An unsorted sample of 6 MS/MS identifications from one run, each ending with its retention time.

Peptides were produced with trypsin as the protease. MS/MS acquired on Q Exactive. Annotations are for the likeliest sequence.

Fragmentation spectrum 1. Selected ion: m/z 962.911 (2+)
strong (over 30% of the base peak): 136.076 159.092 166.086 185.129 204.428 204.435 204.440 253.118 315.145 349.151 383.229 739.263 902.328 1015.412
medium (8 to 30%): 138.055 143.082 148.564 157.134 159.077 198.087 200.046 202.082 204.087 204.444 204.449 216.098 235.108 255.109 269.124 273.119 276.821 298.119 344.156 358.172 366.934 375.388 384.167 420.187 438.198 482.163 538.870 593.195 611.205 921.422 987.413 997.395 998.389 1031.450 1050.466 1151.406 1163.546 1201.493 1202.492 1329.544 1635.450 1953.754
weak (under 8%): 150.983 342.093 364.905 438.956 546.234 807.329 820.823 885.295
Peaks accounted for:
y1 +F: 166.086
y2 +S: 253.118
y5 +AGG: 438.198
b4: 482.163
b5 +E: 611.205
b6 +Q: 739.263
b7 +Y: 902.328
b8 +L: 1015.412
b9 +W: 1201.493
b10 +Q: 1329.544
y2-H2O: 235.108
y4-H2O: 349.151
y5-H2O: 420.187
b5-H2O: 593.195
b7-NH3: 885.295
b8-H2O: 997.395
b8-NH3: 998.389
a8: 987.413
internal AA: 143.082
internal SA: 159.077
internal QS-H2O: 198.087
internal GGS: 202.082
internal QS: 216.098
internal AGGS: 273.119
internal WQ: 315.145
internal QSAA: 358.172
imm. Y: 136.076
imm. W: 159.092
b9 isotope: 1202.492
Call: HNDDEQYLWQSAAGGSF
Chance of being right: 99%
tR = 79.2 min

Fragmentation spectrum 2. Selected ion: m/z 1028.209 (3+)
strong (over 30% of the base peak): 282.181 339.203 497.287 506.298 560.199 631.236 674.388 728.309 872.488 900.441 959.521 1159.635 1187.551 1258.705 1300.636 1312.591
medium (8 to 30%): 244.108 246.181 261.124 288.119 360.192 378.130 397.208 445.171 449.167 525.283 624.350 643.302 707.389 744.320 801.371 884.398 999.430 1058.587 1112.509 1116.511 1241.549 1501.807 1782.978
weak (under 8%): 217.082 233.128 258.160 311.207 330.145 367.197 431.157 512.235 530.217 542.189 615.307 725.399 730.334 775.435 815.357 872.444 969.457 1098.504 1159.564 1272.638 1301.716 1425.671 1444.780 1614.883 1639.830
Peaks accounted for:
y2 +VK: 246.181
y4 +PY: 506.298
y6 +PA: 674.388
y7 +T: 775.435
y8 +P: 872.488
y9 +S: 959.521
y10 +V: 1058.587
y11 +T: 1159.635
y12 +V: 1258.705
y13 +W: 1444.780
y14 +G: 1501.807
y15 +L: 1614.883
y17 +PA: 1782.978
b4: 530.217
b5 +L: 643.302
b6 +S: 730.334
b7 +A: 801.371
b8 +V: 900.441
b10 +SE: 1116.511
b11 +A: 1187.551
b12 +I: 1300.636
b9-H2O: 969.457
b10-H2O: 1098.504
a5: 615.307
a8: 872.444
a11: 1159.564
a12: 1272.638
internal SE: 217.082
internal PY-CO: 233.128
internal GW: 244.108
internal PY: 261.124
internal AIP: 282.181
internal SEA: 288.119
internal PALG: 339.203
internal PYV: 360.192
internal PTPA: 367.197
internal PALGW: 525.283
internal PALGWV: 624.350
Call: MFNHLSAVSEAIPALGWVTVSPTPAPYVK
Chance of being right: 99%
tR = 100.5 min

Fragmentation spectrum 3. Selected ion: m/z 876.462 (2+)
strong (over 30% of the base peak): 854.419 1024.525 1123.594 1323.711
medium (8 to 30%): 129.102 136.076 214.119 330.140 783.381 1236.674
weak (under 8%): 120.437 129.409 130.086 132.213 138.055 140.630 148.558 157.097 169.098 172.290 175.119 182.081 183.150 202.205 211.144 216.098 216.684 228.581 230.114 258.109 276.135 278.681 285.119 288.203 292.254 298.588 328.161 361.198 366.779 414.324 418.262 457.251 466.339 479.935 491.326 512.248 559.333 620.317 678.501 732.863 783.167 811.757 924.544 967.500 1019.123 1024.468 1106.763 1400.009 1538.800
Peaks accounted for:
y1 +R: 175.119
y2 +L: 288.203
y5 +TQC: 620.317
y6 +Y: 783.381
y7 +A: 854.419
y8 +L: 967.500
y9 +G: 1024.525
y10 +V: 1123.594
y11 +L: 1236.674
y12 +S: 1323.711
y14 +NT: 1538.800
b2 +VN: 214.119
b3 +N: 328.161
internal VG-CO: 129.102
internal VG: 157.097
internal NT: 216.098
internal TQ: 230.114
internal NNT: 330.140
imm. Y: 136.076
Call: VNNTSLVGLAYTQCLR
Chance of being right: 99%
tR = 83.0 min

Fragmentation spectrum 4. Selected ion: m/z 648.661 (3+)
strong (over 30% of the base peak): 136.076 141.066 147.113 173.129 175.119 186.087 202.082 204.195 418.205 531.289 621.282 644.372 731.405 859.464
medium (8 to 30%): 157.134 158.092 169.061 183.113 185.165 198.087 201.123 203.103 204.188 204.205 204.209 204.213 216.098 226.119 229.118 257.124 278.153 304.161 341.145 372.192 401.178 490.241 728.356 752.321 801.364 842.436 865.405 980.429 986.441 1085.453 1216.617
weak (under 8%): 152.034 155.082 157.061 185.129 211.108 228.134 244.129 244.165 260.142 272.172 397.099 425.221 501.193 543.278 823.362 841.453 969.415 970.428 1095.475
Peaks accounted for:
y1 +R: 175.119
y2 +E: 304.161
y3 +N: 418.205
y4 +I: 531.289
y5 +L: 644.372
y6 +S: 731.405
y7 +Q: 859.464
y10 +EEV: 1216.617
b2 +AN: 186.087
b3 +A: 257.124
b5 +EN(+0.98): 501.193
b7 +KV: 728.356
b9 +EE: 986.441
y3-NH3: 401.178
y7-H2O: 841.453
y7-NH3: 842.436
b2-NH3: 169.061
b9-NH3: 969.415
a2: 158.092
internal SL-CO: 173.129
internal SL-H2O: 183.113
internal QS-H2O: 198.087
internal SL: 201.123
internal VE-H2O: 211.108
internal QS: 216.098
internal VQ: 228.134
internal VE: 229.118
internal N(+0.98)K: 244.129
Call: ANAEN(+0.98)KVEEVQSLINER
Chance of being right: 95%
tR = 68.7 min

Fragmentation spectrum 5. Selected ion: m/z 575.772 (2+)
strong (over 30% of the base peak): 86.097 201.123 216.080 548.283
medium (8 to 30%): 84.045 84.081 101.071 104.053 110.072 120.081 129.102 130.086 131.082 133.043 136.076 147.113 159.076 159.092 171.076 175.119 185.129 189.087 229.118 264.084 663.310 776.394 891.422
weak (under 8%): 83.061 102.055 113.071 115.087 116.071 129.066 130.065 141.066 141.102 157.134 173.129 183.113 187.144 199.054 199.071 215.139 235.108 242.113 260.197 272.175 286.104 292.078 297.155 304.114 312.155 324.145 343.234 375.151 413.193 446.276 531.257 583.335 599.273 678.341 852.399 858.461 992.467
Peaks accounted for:
y1 +R: 175.119
y4 +PFE: 548.283
y5 +D: 663.310
y6 +L: 776.394
y7 +D: 891.422
y8 +T: 992.467
b2 +AS: 159.076
b4 +TD: 375.151
y4-NH3: 531.257
b2-H2O: 141.066
b3-H2O: 242.113
a2: 131.082
internal ST-H2O: 171.076
internal ST: 189.087
internal DL-CO: 201.123
internal DL: 229.118
internal STD-H2O: 286.104
internal STD: 304.114
imm. E-H2O: 84.045
imm. L/I: 86.097
imm. E: 102.055
imm. F: 120.081
Call: ASTDLDPFER
Chance of being right: 99%
tR = 61.4 min

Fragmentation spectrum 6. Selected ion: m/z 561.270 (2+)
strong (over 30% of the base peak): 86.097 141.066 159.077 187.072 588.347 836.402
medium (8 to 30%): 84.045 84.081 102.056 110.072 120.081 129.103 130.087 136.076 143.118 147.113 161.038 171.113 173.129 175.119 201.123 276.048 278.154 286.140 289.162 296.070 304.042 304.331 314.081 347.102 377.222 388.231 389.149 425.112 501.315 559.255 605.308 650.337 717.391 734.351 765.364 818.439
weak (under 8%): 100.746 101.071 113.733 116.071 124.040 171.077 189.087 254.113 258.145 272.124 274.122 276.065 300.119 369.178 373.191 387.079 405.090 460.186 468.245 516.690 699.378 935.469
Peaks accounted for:
y1 +K: 147.113
y2 +M: 278.154
y3 +V: 377.222
y5 +C(+57.02)I: 650.337
y6 +D: 765.364
y7 +A: 836.402
y8 +V: 935.469
b2 +GE: 187.072
b3 +V: 286.140
y1-H2O: 129.103
y1-NH3: 130.087
a2: 159.077
a3: 258.145
internal ADC(+57.02): 347.102
internal C(+57.02)IV: 373.191
internal DC(+57.02)I: 389.149
internal ADC(+57.02)I: 460.186
imm. E-H2O: 84.045
imm. K-NH3: 84.081
imm. L/I: 86.097
imm. E: 102.056
Call: GEVADC(+57.02)IVMK
Chance of being right: 99%
tR = 49.8 min